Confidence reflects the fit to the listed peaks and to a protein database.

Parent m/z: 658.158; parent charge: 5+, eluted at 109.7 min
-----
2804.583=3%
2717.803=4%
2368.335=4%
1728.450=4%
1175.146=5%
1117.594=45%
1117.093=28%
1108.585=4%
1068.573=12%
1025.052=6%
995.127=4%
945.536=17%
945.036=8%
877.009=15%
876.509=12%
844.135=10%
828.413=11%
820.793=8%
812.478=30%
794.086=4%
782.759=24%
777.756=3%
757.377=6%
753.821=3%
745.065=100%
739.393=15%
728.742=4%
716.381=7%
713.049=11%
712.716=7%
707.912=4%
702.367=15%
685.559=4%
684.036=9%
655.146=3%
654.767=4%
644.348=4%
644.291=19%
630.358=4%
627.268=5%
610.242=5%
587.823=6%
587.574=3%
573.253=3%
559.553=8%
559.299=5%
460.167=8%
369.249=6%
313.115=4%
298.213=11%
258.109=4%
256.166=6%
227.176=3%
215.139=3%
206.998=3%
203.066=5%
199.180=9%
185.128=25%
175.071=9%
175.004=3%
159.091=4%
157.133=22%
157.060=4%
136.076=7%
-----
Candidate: DSQELAIAILPSC[+57.0215]HQPLVWALERRAWVK [highly likely]
Elemental formula: C149H236N42O40S; Calculated monoisotopic mass: 3285.7445 Da; Bond coverage: 13 of 27; Protein's organism: Trichoplusia ni; Precursor neutral mass: 3285.754 Da; Residues whose order the peaks leave open: D1-S2, Q3-E4, P16-K28
Annotation:
-----
2804.583=3% "n/a"
2717.803=4% "n/a"
2368.335=4% "n/a"
1728.450=4% "n/a"
1175.146=5% "n/a"
1117.594=45% "y18 2+ 13C"
1117.093=28% "y18 2+"
1108.585=4% "y18-NH3 2+"
1068.573=12% "y17 2+"
1025.052=6% "y16 2+"
995.127=4% "n/a"
945.536=17% "y15 2+ 13C"
945.036=8% "y15 2+"
877.009=15% "y14 2+ 13C"
876.509=12% "y14 2+"
844.135=10% "y21 3+"
828.413=11% "b8"
820.793=8% "n/a"
812.478=30% "y13 2+"
794.086=4% "n/a"
782.759=24% "y19 3+"
777.756=3% "n/a"
757.377=6% "b7"
753.821=3% "n/a"
745.065=100% "y18 3+"
739.393=15% "n/a"
728.742=4% "n/a"
716.381=7% "n/a"
713.049=11% "y17 3+ 13C"
712.716=7% "y17 3+"
707.912=4% "n/a"
702.367=15% "n/a"
685.559=4% "n/a"
684.036=9% "n/a"
655.146=3% "n/a"
654.767=4% "n/a"
644.348=4% "n/a"
644.291=19% "b6"
630.358=4% "y15 3+"
627.268=5% "b6-NH3"
610.242=5% "int. PSC[+57.0215]HQ"
587.823=6% "n/a"
587.574=3% "n/a"
573.253=3% "b5"
559.553=8% "n/a"
559.299=5% "n/a"
460.167=8% "b4"
369.249=6% "int. LAIA"
313.115=4% "b3-H2O"
298.213=11% "int. LAI"
258.109=4% "int. QE"
256.166=6% "int. AIA"
227.176=3% "int. IL"
215.139=3% "n/a"
206.998=3% "n/a"
203.066=5% "b2"
199.180=9% "int. IL-CO"
185.128=25% "int. LA"
175.071=9% "a2"
175.004=3% "n/a"
159.091=4% "W immonium"
157.133=22% "int. LA-CO"
157.060=4% "n/a"
136.076=7% "n/a"
-----

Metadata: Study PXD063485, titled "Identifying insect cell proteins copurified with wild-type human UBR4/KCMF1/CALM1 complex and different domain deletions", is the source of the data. Derived from Trichoplusia ni. Recorded for this sample: strain: High Five cells; material: purified recombinant human UBR4/KCMF1/CALM1 complex with copurified insect proteins; extract: HisTrap affinity and size-exclusion purification. Proteins were cut into peptides with trypsin. Spectra were recorded on Orbitrap Exploris 480 using HCD fragmentation.